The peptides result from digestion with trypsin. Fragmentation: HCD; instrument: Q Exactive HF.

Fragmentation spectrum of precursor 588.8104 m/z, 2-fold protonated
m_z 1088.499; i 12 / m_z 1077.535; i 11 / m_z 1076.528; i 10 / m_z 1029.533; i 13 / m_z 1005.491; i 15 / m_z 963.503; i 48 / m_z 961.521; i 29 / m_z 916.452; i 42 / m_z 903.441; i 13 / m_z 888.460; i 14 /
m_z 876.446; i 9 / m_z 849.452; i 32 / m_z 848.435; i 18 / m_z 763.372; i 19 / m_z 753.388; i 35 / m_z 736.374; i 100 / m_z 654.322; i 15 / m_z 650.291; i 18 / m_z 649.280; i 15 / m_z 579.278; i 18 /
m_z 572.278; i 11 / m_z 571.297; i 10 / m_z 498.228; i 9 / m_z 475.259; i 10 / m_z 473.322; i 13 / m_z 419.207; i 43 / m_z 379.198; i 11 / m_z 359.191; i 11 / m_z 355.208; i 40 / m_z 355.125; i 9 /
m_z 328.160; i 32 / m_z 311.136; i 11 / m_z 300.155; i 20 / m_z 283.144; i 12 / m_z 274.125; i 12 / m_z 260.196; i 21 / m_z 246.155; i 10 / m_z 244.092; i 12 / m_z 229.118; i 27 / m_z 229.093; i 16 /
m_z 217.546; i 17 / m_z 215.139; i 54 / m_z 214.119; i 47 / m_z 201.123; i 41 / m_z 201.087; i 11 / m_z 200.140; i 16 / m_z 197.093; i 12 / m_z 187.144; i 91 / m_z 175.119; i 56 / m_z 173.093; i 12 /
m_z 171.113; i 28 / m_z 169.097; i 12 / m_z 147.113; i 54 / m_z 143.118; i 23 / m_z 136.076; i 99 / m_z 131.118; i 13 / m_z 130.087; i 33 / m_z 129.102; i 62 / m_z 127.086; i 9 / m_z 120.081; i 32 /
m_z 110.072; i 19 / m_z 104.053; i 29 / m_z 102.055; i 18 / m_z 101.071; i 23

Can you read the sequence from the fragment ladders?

With a charge of 2+, the precursor at m/z 588.8104 amounts to 1175.606 Da as a neutral molecule.

Beginning at water plus a proton (19.018), read the y ions from the C-terminus:
y1 175.119: +156.101 = R
y2 246.155: +71.036 = A
y4 475.259: +229.104 = possibly Q + T
y6 736.374: +261.115 = possibly F + N
y7 849.452: +113.078 = L/I
y8 963.503: +114.051 = N
y9 1077.535: +114.032 = N
The last y ion falls 99.08 short of MH+, which corresponds to V

b-ion ladder, read starting at the N-terminus, from a single proton (1.007):
b2 214.119: +213.112 = possibly G + R, or N + V
b3 328.160: +114.041 = N

From these steps alone: VNNL<gap 261.115><gap 229.104>AR. Mass does not tell L from I, so L stands for either.

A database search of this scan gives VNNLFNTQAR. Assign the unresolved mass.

261.115 = FN (calculated 261.111)
229.104 = TQ (calculated 229.106)
Whole peptide: calculated 1175.605 Da, measured 1175.606.

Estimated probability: 99%
Peak assignments: [(736.374, "y6"), (175.119, "y1"), (963.503, "y8"), (214.119, "b2"), (120.081, "imm(F)"), (328.160, "b3"), (849.452, "y7"), (101.071, "imm(Q)"), (197.093, "b2-17"), (311.136, "b3-17"), (572.278, "y5-17"), (1077.535, "y9"), (571.297, "b5-17"), (475.259, "y4"), (246.155, "y2")]
Probably co-isolated: ERPDVGVYIK (2+, m/z 588.33): y1 147.113, y2 260.196, b4 498.228, b6 654.322, b7 753.388, b8 916.452, b9 1029.533